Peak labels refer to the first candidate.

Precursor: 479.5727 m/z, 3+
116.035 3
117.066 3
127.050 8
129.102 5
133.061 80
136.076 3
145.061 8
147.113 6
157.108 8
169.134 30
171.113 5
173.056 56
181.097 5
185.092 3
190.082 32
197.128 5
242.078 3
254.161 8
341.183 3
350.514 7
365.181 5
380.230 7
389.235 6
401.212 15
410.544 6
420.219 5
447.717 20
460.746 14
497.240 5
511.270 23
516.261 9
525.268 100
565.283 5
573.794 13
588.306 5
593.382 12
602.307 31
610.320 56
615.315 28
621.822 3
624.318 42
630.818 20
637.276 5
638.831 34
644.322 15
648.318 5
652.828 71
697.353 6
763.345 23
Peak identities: 116.035 is y1-NH3, 133.061 is y1, 173.056 is y2-NH3, 190.082 is y2, 254.161 is b2, 460.746 is b7 2+, 516.261 is b8-H2O 2+, 525.268 is b8 2+, 565.283 is b9-NH3 2+, 573.794 is b9 2+, 615.315 is b10-H2O 2+, 624.318 is b10 2+, 652.828 is b11 2+
Ranking:
* RPHRPFEEPTGN	very strong
PTMs: none | Theoretical neutral mass: 1435.6957 Da | Explained intensity: 53% | Bond coverage: 6 of 11 | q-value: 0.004 | Measured neutral mass: 1435.696 Da | Peptide ends: one end was not made by the enzyme

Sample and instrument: Species of origin: Mus musculus. Experimental condition: material: brain. Digestion enzyme: trypsin. The spectra were recorded on Q Exactive.